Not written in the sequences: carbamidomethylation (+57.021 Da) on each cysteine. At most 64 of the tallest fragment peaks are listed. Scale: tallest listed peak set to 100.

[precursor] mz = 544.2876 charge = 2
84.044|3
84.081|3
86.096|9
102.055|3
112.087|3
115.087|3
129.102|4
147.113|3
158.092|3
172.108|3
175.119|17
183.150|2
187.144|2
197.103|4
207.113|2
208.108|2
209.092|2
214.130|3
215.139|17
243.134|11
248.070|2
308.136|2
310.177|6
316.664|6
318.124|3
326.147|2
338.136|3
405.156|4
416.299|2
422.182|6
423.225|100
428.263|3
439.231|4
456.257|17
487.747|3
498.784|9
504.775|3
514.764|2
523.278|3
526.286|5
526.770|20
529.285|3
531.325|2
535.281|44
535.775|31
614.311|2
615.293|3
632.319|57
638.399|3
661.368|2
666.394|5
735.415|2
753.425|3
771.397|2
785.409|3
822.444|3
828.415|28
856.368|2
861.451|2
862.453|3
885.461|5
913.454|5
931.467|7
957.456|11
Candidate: LEGRPISCR (almost certain)
PTMs: only the fixed ones
Formula: C44H78N16O14S
Mass error: +0.2 ppm
Cleavages seen: 6 of 8
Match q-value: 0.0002
Protein match: Zeaxanthin epoxidase, chloroplastic (KIW84_042651, A0A9D4XFT2)
Precursor neutral mass: 1086.561 Da
Residues whose order the peaks leave open: G3-R4, P5-I6
Annotated peaks:
84.044|3 Imm-E-H2O
84.081|3 ?
86.096|9 Imm-L/I
102.055|3 Imm-E
112.087|3 Imm-R-NH3
115.087|3 ?
129.102|4 ?
147.113|3 ?
158.092|3 y1-NH3
172.108|3 ?
175.119|17 y1
183.150|2 ?
187.144|2 ?
197.103|4 ?
207.113|2 ?
208.108|2 ?
209.092|2 ?
214.130|3 int(GR)
215.139|17 a2
243.134|11 b2
248.070|2 int(SC)
308.136|2 ?
310.177|6 ?
316.664|6 y5²⁺
318.124|3 y2-NH3
326.147|2 ?
338.136|3 ?
405.156|4 y3-NH3
416.299|2 ?
422.182|6 y3
423.225|100 y7²⁺
428.263|3 a4
439.231|4 b4-NH3
456.257|17 b4
487.747|3 y8²⁺
498.784|9 ?
504.775|3 ?
514.764|2 ?
523.278|3 ?
526.286|5 ?
526.770|20 ?
529.285|3 ?
531.325|2 ?
535.281|44 precursor-H2O²⁺
535.775|31 precursor-NH3²⁺
614.311|2 y5-H2O
615.293|3 y5-NH3
632.319|57 y5
638.399|3 a6
661.368|2 ?
666.394|5 b6
735.415|2 b7-H2O
753.425|3 b7
771.397|2 y6-NH3
785.409|3 ?
822.444|3 ?
828.415|28 y7-NH3
856.368|2 ?
861.451|2 ?
862.453|3 ?
885.461|5 a8
913.454|5 b8
931.467|7 ?
957.456|11 y8-NH3

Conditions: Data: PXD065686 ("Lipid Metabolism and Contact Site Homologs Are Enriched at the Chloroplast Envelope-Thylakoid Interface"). Organism: Lathyrus oleraceus. Pea chloroplasts were lysed, and membranes were separated on discontinuous then continuous sucrose gradients. Fractions were TCA-precipitated, gel-loaded and digested in-gel with trypsin. Peptides were run by nano-LC-MS/MS on a CSH C18 column with an Orbitrap Eclipse and searched with Mascot. The sample: material: chloroplast membrane fraction; extract: sucrose gradient membrane fraction, in-gel tryptic digest. The sample was digested using trypsin. The mass spectrometer was Orbitrap Eclipse.